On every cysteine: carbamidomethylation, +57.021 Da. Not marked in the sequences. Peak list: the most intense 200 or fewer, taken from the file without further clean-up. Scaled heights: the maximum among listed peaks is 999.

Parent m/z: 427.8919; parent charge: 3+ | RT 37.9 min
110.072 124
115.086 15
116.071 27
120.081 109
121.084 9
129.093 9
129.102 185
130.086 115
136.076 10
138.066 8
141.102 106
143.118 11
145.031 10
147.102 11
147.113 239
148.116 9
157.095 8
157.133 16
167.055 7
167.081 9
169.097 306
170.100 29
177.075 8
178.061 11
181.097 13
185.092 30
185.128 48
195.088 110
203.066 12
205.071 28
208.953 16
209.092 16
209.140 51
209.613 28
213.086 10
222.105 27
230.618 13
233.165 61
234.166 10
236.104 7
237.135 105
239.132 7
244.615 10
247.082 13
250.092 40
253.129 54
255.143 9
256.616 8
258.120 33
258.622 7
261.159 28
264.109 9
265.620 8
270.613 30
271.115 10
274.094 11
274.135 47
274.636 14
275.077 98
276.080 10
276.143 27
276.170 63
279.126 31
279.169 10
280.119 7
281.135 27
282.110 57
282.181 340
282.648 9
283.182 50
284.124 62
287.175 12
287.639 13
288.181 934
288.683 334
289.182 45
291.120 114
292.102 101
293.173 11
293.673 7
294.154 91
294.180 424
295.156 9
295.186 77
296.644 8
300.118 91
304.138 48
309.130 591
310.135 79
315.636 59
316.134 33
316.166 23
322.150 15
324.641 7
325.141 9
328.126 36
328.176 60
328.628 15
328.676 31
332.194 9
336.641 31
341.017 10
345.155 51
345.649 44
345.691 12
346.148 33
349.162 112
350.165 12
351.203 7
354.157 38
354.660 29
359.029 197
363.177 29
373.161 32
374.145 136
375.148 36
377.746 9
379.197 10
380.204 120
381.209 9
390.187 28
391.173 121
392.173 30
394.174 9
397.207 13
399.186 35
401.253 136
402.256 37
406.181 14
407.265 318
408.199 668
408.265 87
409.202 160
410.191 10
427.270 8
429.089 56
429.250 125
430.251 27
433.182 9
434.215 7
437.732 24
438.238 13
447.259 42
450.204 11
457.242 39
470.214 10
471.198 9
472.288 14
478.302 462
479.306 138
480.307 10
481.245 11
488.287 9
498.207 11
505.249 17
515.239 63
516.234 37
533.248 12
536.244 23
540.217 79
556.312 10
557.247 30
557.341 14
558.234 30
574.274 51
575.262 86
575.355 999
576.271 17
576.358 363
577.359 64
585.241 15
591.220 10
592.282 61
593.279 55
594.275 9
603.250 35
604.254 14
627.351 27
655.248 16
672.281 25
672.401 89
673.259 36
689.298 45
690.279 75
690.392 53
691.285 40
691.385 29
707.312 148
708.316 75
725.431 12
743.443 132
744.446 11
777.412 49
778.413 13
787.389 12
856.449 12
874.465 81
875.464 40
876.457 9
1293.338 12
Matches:
  NGHVPSDPALFK | almost certain, 99%
Modified residues: none
Molecular formula: C58H88N16O17
Theoretical neutral mass: 1280.6513 Da
Precursor error: +2.0 ppm
Intensity explained: 77%
Taxon: Homo sapiens
Observed mass: 1280.654 Da
Residues whose order the peaks leave open: N1-H3
Peaks accounted for: imm H at 110.072 | imm F at 120.081 | imm F isotope at 121.084 | y1-H2O at 129.102 | y1-NH3 at 130.086 | internal PA-CO at 141.102 | y1 at 147.113 | y1 isotope at 148.116 | internal PS-CO at 157.095 | internal AL-CO at 157.133 | internal PS-H2O at 167.081 | internal PA at 169.097 | internal PA isotope at 170.100 | internal PS at 185.092 | internal AL at 185.128 | internal GH at 195.088 | internal SD at 203.066 | internal HV-CO at 209.140 | internal DP at 213.086 | internal LF-CO at 233.165 | internal LF-CO isotope at 234.166 | internal HV at 237.135 | b5-NH3^2+ at 244.615 | b5^2+ at 253.129 | internal LF at 261.159 | y2-H2O at 276.170 | a3 at 281.135 | internal PSD-H2O at 282.110 | internal PAL at 282.181 | internal PAL isotope at 283.182 | internal DPA at 284.124 | b6-H2O^2+ at 287.639 | y5^2+ at 288.181 | y5^2+ isotope at 288.683 | y5^2+ 2nd isotope at 289.182 | b3-H2O at 291.120 | b3-NH3 at 292.102 | internal GHV at 294.154 | y2 at 294.180 | internal GHV isotope at 295.156 | y2 isotope at 295.186 | b6^2+ at 296.644 | internal PSD at 300.118 | b3 at 309.130 | b3 isotope at 310.135 | internal ALF at 332.194 | b7-H2O^2+ at 345.155 | b7-NH3^2+ at 345.649 | y6^2+ at 345.691 | b7-NH3^2+ isotope at 346.148 | b7^2+ at 354.157 | b7^2+ isotope at 354.660 | y7-H2O^2+ at 380.204 | b4-H2O at 390.187 | b4-NH3 at 391.173 | b4-NH3 isotope at 392.173 | b8-NH3^2+ at 394.174 | internal DPAL at 397.207 | internal VPSD at 399.186 | y3 at 407.265 | b4 at 408.199 | y3 isotope at 408.265 | b4 isotope at 409.202 | internal PALF at 429.250 | internal PALF isotope at 430.251 | y8^2+ at 437.732 | y4 at 478.302 | y4 isotope at 479.306 | y4 2nd isotope at 480.307 | b5 at 505.249 | b6-H2O at 574.274 | b6-NH3 at 575.262 | y5 at 575.355 | y5 isotope at 576.358 | y5 2nd isotope at 577.359 | b6 at 592.282 | b7-H2O at 689.298 | b7-NH3 at 690.279 | b7-NH3 isotope at 691.285 | b7 at 707.312 | b7 isotope at 708.316 | y7 at 777.412 | y7 isotope at 778.413 | y8-H2O at 856.449 | y8 at 874.465 | y8 isotope at 875.464

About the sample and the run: The sample was taken from Homo sapiens. Cleaved with trypsin. These are HCD spectra.